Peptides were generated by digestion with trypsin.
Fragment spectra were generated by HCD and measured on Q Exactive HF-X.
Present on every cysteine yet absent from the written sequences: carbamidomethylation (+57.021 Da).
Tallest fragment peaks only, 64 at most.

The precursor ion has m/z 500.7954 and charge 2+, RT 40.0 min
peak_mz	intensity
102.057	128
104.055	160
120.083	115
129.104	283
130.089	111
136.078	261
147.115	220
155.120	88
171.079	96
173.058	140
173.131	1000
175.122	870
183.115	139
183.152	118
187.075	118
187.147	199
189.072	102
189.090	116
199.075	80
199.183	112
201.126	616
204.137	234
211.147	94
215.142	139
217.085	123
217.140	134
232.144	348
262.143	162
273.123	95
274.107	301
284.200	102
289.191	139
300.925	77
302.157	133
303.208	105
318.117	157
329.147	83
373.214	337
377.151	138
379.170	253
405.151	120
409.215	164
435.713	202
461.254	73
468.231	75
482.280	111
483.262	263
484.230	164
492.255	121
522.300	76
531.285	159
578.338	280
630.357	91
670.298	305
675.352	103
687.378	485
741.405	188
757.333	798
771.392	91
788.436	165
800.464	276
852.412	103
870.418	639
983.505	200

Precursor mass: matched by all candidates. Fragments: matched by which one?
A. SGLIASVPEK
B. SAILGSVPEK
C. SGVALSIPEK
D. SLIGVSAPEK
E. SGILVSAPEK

Which one? D, SLIGVSAPEK.

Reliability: confident
Identified fragments: [(102.06, "imm(E)"), (129.10, "y1-H2O+"), (130.09, "y1-NH3+"), (147.12, "y1+"), (173.13, "a2+"), (183.12, "b2-H2O+"), (201.13, "b2+"), (284.20, "int. LIG"), (373.21, "y3+"), (531.29, "y5+"), (630.36, "y6+"), (687.38, "y7+"), (800.46, "y8+")]